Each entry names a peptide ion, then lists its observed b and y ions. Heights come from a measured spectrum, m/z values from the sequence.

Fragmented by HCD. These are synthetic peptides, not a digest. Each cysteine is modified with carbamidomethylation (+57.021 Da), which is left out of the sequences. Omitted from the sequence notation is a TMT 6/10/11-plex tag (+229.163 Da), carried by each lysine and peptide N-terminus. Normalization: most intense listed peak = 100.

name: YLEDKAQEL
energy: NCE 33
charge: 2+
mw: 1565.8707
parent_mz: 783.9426
moz: [132.1019,389.2031,393.2336,506.3176,554.3262,589.8447,635.3602,653.8740,718.3953,750.3871,817.4981,932.5250,1061.5676,1107.6450,1174.6517,1178.6821]
intensity: [2,1,66,27,28,31,24,74,100,87,66,18,17,2,23,3]
annotation: ["y1","y3","b1","b2","b5++","b6++","b3","b7++","b8++","b4","y5","y6","y7","b5","y8","b6"]

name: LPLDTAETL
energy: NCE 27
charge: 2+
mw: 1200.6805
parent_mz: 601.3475
moz: [132.1019,233.1496,343.2543,362.1922,553.3911,668.4180,769.4657,840.5028,969.5454,1070.5931]
intensity: [13,97,17,5,12,37,45,71,100,5]
annotation: ["y1","y2","b1","y3","b3","b4","b5","b6","b7","b8"]

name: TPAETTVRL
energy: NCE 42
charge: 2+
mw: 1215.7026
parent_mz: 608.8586
moz: [132.1019,288.2030,331.2179,387.2714,443.7533,488.3191,499.3078,543.3113,589.3668,628.3503,718.4094,729.3980,789.4465,830.4457,886.4993,929.5141]
intensity: [3,13,100,8,2,5,24,11,24,32,5,20,8,19,48,5]
annotation: ["y1","y2","b1","y3","y8++","y4","b3","b8++","y5","b4","y6","b5","y7","b6","y8","b7"]

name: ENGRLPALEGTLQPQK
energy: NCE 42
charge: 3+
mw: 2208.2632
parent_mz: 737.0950
moz: [301.1972,343.6928,359.2128,376.2757,400.2348,448.7612,473.2557,484.2798,504.3343,530.2772,540.8218,601.3871,605.3431,633.8538,684.3777,686.3783,729.4457,740.9197,799.4623,804.9490,842.5297,967.5522,1000.5989,1209.6790]
intensity: [12,28,14,87,2,3,6,10,29,7,9,100,19,16,21,12,4,9,3,7,3,4,2,4]
annotation: ["y3++","b4++","b1","y1","b5++","b6++","b2","b7++","y2","b3","b8++","y3","b9++","b10++","b11++","b4","y4","b12++","b5","b13++","y5","b7","y7","b9"]

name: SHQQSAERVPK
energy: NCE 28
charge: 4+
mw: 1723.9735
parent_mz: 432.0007
moz: [227.6342,237.1679,291.6635,317.2022,355.6928,364.7527,376.2757,385.2019,399.2088,424.5805,429.2740,454.2611,464.7925,470.2668,473.3285,499.2487,508.3085,572.3378,582.3197,636.3671]
intensity: [13,10,28,11,13,11,27,8,5,2,10,62,24,2,40,4,100,65,12,16]
annotation: ["b2++","y2++","b3++","b1","b4++","y4++","y1","b8+++","b5++","y9+++","y5++","b2","y6++","y10+++","y2","b7++","y7++","y8++","b3","y9++"]

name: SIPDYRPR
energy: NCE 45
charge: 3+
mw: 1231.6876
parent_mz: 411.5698
moz: [136.5895,175.1190,214.6400,272.1717,296.1717,317.2022,402.2116,428.2728,430.2863,591.3362,642.3660,803.4158]
intensity: [2,75,6,89,60,100,2,1,28,4,8,2]
annotation: ["y2++","y1","y3++","y2","y4++","b1","y6++","y3","b2","y4","b4","y6"]

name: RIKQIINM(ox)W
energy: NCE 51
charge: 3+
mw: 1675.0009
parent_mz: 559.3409
moz: [193.6393,205.0972,386.2713,428.8103,492.8396,499.3554,549.3816,662.9451,984.6719]
intensity: [15,34,65,73,100,49,38,13,8]
annotation: ["b1++","y1","b1","b3++","b4++","b2","b5++","b7++","b4"]

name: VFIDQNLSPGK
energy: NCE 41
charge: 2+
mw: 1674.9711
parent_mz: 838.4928
moz: [329.2386,376.2757,433.2972,476.3070,530.3500,589.3911,617.3820,704.4180,730.4661,832.4766,844.5090,946.5195,972.5676,1059.6036,1087.5945,1146.6356]
intensity: [100,29,12,66,86,15,28,42,5,11,3,14,2,3,1,2]
annotation: ["b1","y1","y2","b2","y3","b3","y4","b4","y5","b5","y6","b6","y7","b7","y8","b8"]

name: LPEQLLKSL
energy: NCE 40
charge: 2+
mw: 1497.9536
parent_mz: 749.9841
moz: [343.2543,440.3070,569.3496,576.3918,640.9208,689.4759,697.4082,802.5599,810.4922,923.5764,930.6185,1059.6611,1156.7139]
intensity: [100,3,8,27,3,17,11,8,8,5,5,2,21]
annotation: ["b1","b2","b3","y3","b7++","y4","b4","y5","b5","b6","y6","y7","y8"]

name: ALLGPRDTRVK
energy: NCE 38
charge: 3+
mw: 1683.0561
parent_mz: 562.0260
moz: [301.2073,366.7501,376.2757,414.2914,419.2790,424.2636,475.3441,476.7925,527.3754,584.3969,605.3669,692.4353,732.4929,952.5778]
intensity: [5,100,18,8,5,8,10,15,5,5,5,3,10,28]
annotation: ["b1","y4++","y1","b2","b6++","y5++","y2","b7++","b3","b4","b9++","y10++","y4","b7"]